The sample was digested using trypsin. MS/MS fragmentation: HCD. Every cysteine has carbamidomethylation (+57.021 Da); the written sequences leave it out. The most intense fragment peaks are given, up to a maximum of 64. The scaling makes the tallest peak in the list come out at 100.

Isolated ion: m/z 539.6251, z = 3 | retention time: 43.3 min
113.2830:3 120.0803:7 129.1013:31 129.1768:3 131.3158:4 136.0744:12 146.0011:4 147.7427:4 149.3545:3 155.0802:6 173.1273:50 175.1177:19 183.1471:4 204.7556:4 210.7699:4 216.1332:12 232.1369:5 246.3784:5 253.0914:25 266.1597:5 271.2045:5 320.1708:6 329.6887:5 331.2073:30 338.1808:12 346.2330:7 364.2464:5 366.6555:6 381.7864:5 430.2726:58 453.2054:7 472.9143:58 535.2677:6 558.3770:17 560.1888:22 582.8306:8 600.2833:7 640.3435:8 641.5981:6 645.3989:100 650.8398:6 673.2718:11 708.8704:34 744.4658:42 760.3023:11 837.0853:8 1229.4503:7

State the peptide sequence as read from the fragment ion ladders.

Precursor neutral mass is 1615.853 Da (m/z 539.6251, charge state 3+).

Stepping through the y ions from the C-terminus, beginning from water plus a proton (19.018):
y1 175.1177: +156.0999 = R
y2 232.1369: +57.0192 = G
y3 331.2073: +99.0704 = V
y4 430.2726: +99.0653 = V
y5 558.3770: +128.1044 = K
y6 645.3989: +87.0219 = S
y7 744.4658: +99.0669 = V
Taking the last y ion from MH+ leaves 872.39 = an open gap

b series, reading in from the N-terminus, initial value a proton (1.007):
b? 338.1808: +337.1735 = an open gap
b? 453.2054: +115.0246 = D
b? 600.2833: +147.0779 = F
b? 760.3023: +160.0190 = C(+57.02)

From b 760.3023, y 744.4658 and the neutral mass: 113.10 = L/I

Reading, N- to C-terminus: [337.1735 Da]DFCLVSKVVGR (unresolved stretches are given as masses). I and L are not distinguished.

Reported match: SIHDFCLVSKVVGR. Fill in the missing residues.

337.1735 = SIH (calculated 337.175)
Peptide mass: 1615.850 Da (calculated).

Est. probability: 99%
Identified fragments:
- 175.1177: y1
- 232.1369: y2
- 331.2073: y3
- 430.2726: y4
- 558.3770: y5
- 645.3989: y6
- 744.4658: y7
- 582.8306: y10^2
- 640.3435: y11^2
- 708.8704: y12^2
- 472.9143: y12^3
- 338.1808: b3
- 453.2054: b4
- 600.2833: b5
- 760.3023: b6
- 320.1708: b3-18
- 173.1273: a2
- 216.1332: internal-SK
- 253.0914: internal-HD
- 560.1888: internal-HDFC
- 120.0803: immonium F